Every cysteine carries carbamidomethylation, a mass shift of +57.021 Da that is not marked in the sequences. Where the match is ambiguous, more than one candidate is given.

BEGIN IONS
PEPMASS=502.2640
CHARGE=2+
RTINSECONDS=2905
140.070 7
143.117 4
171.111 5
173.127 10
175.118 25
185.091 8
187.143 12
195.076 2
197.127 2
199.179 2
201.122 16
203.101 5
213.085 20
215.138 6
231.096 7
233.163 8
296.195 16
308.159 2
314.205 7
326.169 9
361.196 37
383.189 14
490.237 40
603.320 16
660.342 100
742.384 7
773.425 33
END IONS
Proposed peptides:
- ETLGLQ[Deamidated]WR (prob. 0.99)
Mods: deamidation on Q6
Theoretical neutral mass: 1002.5134 Da
Mass error: +0.0 ppm
Neutral mass: 1002.513 Da
Residues whose order the peaks leave open: E1-T2
Peaks accounted for:
143.117 → internal LG-CO
171.111 → internal LG
175.118 → y1+
187.143 → internal TL-CO
197.127 → internal TL-H2O
203.101 → a2+
213.085 → b2-H2O+
215.138 → internal TL
231.096 → b2+
326.169 → b3-H2O+
361.196 → y2+
383.189 → b4-H2O+
490.237 → y3+
603.320 → y4+
660.342 → y5+
773.425 → y6+

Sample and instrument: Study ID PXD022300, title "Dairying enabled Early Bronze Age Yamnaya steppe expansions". Ancient dental calculus from individuals of the western Eurasian steppe, from the Eneolithic to the Late Bronze Age, was analysed by shotgun palaeoproteomics. The aim was to detect dietary milk proteins and their animal source, and to test whether dairying began at the start of the Early Bronze Age. Each run is one individual's calculus extract. Enzyme: trypsin. Recorded on Q Exactive HF.